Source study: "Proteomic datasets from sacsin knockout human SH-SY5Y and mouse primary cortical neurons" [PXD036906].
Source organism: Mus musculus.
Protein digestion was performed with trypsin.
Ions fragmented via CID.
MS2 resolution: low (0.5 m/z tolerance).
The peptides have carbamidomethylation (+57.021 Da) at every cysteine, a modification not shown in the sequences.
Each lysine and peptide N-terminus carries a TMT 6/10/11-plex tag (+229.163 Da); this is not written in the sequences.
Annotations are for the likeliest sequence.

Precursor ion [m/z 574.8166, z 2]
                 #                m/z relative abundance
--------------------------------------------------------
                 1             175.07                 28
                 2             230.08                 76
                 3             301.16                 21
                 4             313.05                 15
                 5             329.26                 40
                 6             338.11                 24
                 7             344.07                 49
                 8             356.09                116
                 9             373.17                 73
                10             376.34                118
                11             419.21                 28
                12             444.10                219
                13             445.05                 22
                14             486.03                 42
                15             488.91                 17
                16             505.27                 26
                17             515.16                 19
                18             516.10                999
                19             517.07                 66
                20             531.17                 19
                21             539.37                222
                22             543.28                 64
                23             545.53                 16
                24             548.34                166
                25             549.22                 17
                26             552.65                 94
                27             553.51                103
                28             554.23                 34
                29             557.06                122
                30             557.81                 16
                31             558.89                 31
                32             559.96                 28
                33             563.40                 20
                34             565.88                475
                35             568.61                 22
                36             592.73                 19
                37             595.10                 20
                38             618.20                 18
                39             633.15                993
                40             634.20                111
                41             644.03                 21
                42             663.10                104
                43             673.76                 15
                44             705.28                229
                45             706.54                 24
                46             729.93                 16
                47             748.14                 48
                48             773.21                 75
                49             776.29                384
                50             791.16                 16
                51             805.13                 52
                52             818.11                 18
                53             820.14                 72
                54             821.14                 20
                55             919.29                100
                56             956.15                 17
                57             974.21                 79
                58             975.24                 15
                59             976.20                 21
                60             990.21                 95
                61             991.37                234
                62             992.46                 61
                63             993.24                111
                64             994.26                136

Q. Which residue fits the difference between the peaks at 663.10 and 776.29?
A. For a gap of 113.19, the match is leucine or isoleucine (L/I), with residue mass 113.08.

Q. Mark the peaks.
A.
175.07 y1
486.03 y4
633.15 y5
748.14 y6
805.13 y7
344.07 b1
516.10 b3
663.10 b4
776.29 b5
974.21 b7
356.09 y3-NH3
565.88 precursor-H2O++
517.07 b3 isotope
634.20 y5 isotope
975.24 b7 isotope

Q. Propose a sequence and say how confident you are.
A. NGDFLPTR
Confidence in the match: 99%
Other candidates: none close